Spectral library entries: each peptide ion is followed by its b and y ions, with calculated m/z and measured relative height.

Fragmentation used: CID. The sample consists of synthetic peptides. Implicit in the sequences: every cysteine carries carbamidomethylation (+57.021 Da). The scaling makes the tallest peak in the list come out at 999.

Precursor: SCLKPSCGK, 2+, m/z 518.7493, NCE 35
```
{147.113, 2} y_1
{204.134, 27} y_2
{226.102, 3} y_4^2+
{245.128, 2} b_4^2+
{248.070, 276} b_2
{337.171, 1} b_6^2+
{338.676, 7} y_6^2+
{361.154, 189} b_3
{364.165, 42} y_3
{395.218, 21} y_7^2+
{417.186, 4} b_7^2+
{445.697, 4} b_8^2+
{451.197, 42} y_4
{475.233, 135} y_8^2+
{489.249, 31} b_4
{548.250, 999} y_5
{586.302, 21} b_5
{673.334, 16} b_6
{676.345, 438} y_6
{789.429, 440} y_7
{833.364, 53} b_7
{890.386, 57} b_8
{949.459, 1} y_8
```

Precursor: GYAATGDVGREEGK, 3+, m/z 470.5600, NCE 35
```
{147.113, 1} y_1
{204.134, 7} y_2
{221.092, 124} b_2
{292.129, 71} b_3
{333.177, 2} y_3
{338.175, 2} y_6^2+
{363.166, 34} b_4
{387.709, 34} y_7^2+
{445.222, 6} y_8^2+
{462.219, 18} y_4
{464.214, 65} b_5
{474.730, 1} b_10^2+
{521.235, 1} b_6
{524.257, 116} y_10^2+
{539.252, 2} b_11^2+
{559.775, 355} y_11^2+
{595.294, 999} y_12^2+
{603.773, 4} b_12^2+
{618.321, 4} y_5
{632.284, 2} b_13^2+
{636.262, 12} b_7
{675.342, 4} y_6
{676.826, 1} y_13^2+
{735.331, 1} b_8
{774.410, 3} y_7
{792.352, 1} b_9
{946.459, 1} y_9
```

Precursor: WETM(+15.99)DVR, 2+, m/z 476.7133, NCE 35
```
{175.119, 126} y_1
{268.628, 1} y_4^2+
{274.187, 999} y_2
{316.129, 349} b_2
{319.152, 13} y_5^2+
{383.674, 4} y_6^2+
{389.214, 35} y_3
{417.177, 38} b_3
{536.250, 71} y_4
{564.212, 13} b_4
{637.297, 990} y_5
{679.239, 627} b_5
{766.340, 125} y_6
{778.308, 33} b_6
```

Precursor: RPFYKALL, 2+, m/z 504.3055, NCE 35
```
{245.186, 140} y_2
{254.161, 84} b_2
{316.223, 13} y_3
{346.698, 42} b_5^2+
{377.729, 1} y_6^2+
{382.216, 115} b_6^2+
{401.230, 48} b_3
{426.255, 53} y_7^2+
{438.758, 999} b_7^2+
{444.318, 28} y_4
{564.293, 200} b_4
{607.381, 16} y_5
{692.388, 446} b_5
{754.450, 8} y_6
{763.425, 319} b_6
{851.503, 55} y_7
{876.509, 31} b_7
```

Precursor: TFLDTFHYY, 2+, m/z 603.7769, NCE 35
```
{182.081, 13} y_1
{249.123, 420} b_2
{315.140, 1} y_4^2+
{345.145, 51} y_2
{362.207, 96} b_3
{365.663, 1} y_5^2+
{423.177, 2} y_6^2+
{431.708, 7} b_7^2+
{477.234, 78} b_4
{479.719, 44} y_7^2+
{482.203, 66} y_3
{513.240, 35} b_8^2+
{553.253, 39} y_8^2+
{578.282, 44} b_5
{629.272, 101} y_4
{725.350, 23} b_6
{730.320, 150} y_5
{845.346, 413} y_6
{862.409, 56} b_7
{958.430, 999} y_7
{1025.473, 47} b_8
{1105.499, 10} y_8
```

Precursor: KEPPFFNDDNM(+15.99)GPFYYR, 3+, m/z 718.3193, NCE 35
```
{251.126, 2} y_3^2+
{258.145, 39} b_2
{300.163, 5} b_5^2+
{338.182, 189} y_2
{355.198, 24} b_3
{373.187, 108} y_5^2+
{401.698, 43} y_6^2+
{430.719, 10} b_7^2+
{452.250, 15} b_4
{475.215, 94} y_7^2+
{488.232, 13} b_8^2+
{501.246, 271} y_3
{532.237, 104} y_8^2+
{545.746, 19} b_9^2+
{589.750, 38} y_9^2+
{599.319, 117} b_5
{602.767, 46} b_10^2+
{647.264, 64} y_10^2+
{648.314, 98} y_4
{676.285, 533} b_11^2+
{704.285, 303} y_11^2+
{704.796, 303} b_12^2+
{745.367, 337} y_5
{746.387, 240} b_6
{753.322, 28} b_13^2+
{777.820, 144} y_12^2+
{802.388, 734} y_6
{826.856, 177} b_14^2+
{851.354, 45} y_13^2+
{860.430, 70} b_7
{899.880, 186} y_14^2+
{908.388, 262} b_15^2+
{948.406, 999} y_15^2+
{949.424, 417} y_7
{975.457, 66} b_8
{989.919, 112} b_16^2+
{1063.467, 36} y_8
{1090.484, 81} b_9
{1178.494, 23} y_9
{1204.527, 51} b_10
{1293.521, 20} y_10
{1351.562, 20} b_11
{1407.563, 5} y_11
{1408.584, 37} b_12
{1652.705, 1} b_14
```

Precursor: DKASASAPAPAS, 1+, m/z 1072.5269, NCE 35
```
{315.166, 14} b_3
{345.177, 4} y_4
{402.198, 26} b_4
{442.230, 256} y_5
{473.235, 102} b_5
{513.267, 147} y_6
{560.267, 87} b_6
{600.299, 62} y_7
{631.305, 949} b_7
{671.336, 38} y_8
{728.357, 86} b_8
{758.368, 52} y_9
{799.394, 999} b_9
{829.405, 32} y_10
{896.447, 38} b_10
{957.500, 397} y_11
{967.484, 671} b_11
```

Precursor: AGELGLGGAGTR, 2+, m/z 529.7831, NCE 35
```
{175.119, 26} y_1
{258.108, 161} b_3
{259.638, 13} y_6^2+
{276.167, 38} y_2
{316.180, 5} y_7^2+
{333.188, 183} y_3
{344.690, 4} y_8^2+
{371.193, 235} b_4
{401.233, 60} y_9^2+
{404.225, 87} y_4
{428.214, 137} b_5
{461.247, 328} y_5
{494.265, 32} y_11^2+
{518.268, 999} y_6
{541.298, 273} b_6
{598.320, 134} b_7
{631.352, 266} y_7
{655.341, 51} b_8
{688.374, 805} y_8
{726.378, 98} b_9
{783.400, 39} b_10
{801.458, 172} y_9
{884.447, 21} b_11
{930.500, 7} y_10
{987.522, 1} y_11
```

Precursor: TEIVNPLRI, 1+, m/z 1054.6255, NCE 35
```
{344.182, 16} b_3
{401.287, 5} y_3
{443.250, 13} b_4
{498.340, 129} y_4
{557.293, 19} b_5
{612.383, 52} y_5
{654.346, 18} b_6
{711.451, 211} y_6
{767.430, 19} b_7
{824.535, 999} y_7
{923.531, 333} b_8
{953.578, 34} y_8
```

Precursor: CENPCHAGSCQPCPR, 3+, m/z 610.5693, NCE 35
```
{175.119, 6} y_1
{265.131, 37} y_4^2+
{272.172, 118} y_2
{290.081, 164} b_2
{329.160, 26} y_5^2+
{399.637, 34} b_6^2+
{404.123, 204} b_3
{409.176, 47} y_6^2+
{432.202, 35} y_3
{435.155, 45} b_7^2+
{452.692, 21} y_7^2+
{463.666, 23} b_8^2+
{481.203, 27} y_8^2+
{501.176, 35} b_4
{507.182, 66} b_9^2+
{516.721, 95} y_9^2+
{529.255, 546} y_4
{585.251, 83} y_10^2+
{587.197, 132} b_10^2+
{651.226, 221} b_11^2+
{657.314, 93} y_5
{661.207, 32} b_5
{665.266, 68} y_11^2+
{699.753, 12} b_12^2+
{713.792, 999} y_12^2+
{770.814, 919} y_13^2+
{779.768, 24} b_13^2+
{798.266, 41} b_6
{817.344, 60} y_6
{828.295, 18} b_14^2+
{835.335, 109} y_14^2+
{869.303, 15} b_7
{904.376, 34} y_7
{926.324, 24} b_8
{961.398, 85} y_8
{1013.356, 21} b_9
{1032.435, 22} y_9
{1169.494, 12} y_10
{1173.387, 7} b_10
{1301.446, 19} b_11
{1329.525, 1} y_11
```

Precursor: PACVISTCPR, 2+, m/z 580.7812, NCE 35
```
{169.097, 28} b_2
{175.119, 17} y_1
{272.172, 82} y_2
{329.128, 288} b_3
{367.187, 6} y_6^2+
{416.721, 10} y_7^2+
{428.196, 407} b_4
{432.202, 271} y_3
{496.736, 184} y_8^2+
{532.255, 37} y_9^2+
{533.250, 615} y_4
{541.280, 482} b_5
{620.282, 999} y_5
{628.312, 267} b_6
{729.360, 68} b_7
{733.366, 826} y_6
{832.435, 309} y_7
{889.391, 60} b_8
{986.443, 26} b_9
{992.465, 359} y_8
{1063.502, 73} y_9
```